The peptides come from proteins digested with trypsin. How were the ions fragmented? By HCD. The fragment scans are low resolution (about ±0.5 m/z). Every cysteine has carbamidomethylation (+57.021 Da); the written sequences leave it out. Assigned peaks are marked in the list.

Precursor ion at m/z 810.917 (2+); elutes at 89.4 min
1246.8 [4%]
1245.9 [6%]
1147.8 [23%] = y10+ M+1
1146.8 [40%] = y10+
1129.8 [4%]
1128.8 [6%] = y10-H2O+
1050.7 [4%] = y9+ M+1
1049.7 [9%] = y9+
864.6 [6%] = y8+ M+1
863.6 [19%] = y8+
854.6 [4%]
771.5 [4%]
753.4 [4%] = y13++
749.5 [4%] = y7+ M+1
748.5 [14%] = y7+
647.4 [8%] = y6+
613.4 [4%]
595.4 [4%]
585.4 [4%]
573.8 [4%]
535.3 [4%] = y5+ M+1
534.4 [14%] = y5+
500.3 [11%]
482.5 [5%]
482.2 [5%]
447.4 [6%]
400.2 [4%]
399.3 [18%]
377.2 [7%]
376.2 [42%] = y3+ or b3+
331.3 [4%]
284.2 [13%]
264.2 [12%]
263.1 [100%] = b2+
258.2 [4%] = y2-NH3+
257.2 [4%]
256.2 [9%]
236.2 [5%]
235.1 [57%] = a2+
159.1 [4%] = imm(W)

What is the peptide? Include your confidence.
#1 DFIVPWDTLSATQK (almost certain, 99%)

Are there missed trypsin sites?
It has none.

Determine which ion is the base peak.
You are looking at b2+ at m/z 263.1, which corresponds to the first 2 residues (DF), charge 1+.